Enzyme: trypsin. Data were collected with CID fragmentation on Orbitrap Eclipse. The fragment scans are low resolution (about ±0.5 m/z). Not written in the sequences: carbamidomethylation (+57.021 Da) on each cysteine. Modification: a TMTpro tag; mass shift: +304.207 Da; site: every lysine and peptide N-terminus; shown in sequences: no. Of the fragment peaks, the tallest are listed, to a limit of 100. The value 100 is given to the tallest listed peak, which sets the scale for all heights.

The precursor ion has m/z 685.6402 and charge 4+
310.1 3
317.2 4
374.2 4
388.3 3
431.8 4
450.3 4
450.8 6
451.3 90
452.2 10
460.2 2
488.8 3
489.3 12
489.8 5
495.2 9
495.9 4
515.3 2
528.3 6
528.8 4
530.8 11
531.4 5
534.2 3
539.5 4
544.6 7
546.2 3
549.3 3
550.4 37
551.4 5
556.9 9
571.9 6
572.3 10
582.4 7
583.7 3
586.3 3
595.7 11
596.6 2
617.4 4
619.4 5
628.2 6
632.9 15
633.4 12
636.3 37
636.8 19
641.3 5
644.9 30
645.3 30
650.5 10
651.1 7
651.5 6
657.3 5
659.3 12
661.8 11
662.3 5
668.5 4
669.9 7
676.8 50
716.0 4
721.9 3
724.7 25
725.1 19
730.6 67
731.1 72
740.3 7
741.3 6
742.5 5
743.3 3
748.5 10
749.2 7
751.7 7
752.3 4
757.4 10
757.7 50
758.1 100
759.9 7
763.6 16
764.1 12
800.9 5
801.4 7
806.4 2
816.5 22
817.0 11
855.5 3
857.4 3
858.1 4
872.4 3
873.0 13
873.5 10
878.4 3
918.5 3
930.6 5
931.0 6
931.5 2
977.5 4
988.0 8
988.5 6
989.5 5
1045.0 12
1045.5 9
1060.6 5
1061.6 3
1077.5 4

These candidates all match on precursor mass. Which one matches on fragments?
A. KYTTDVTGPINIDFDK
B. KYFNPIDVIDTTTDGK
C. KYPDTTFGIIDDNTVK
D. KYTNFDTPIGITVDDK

Candidate C, KYPDTTFGIIDDNTVK.

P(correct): 0.99
Fragment annotation:
mz,ion
451.3,y1+
550.4,y2+
764.1,y11++
556.9,b4++
816.5,b9++
873.0,b10++
1045.0,b13++
633.4,y3-H2O+
748.5,y4-NH3+
452.2,y1+ 13C
551.4,y2+ 13C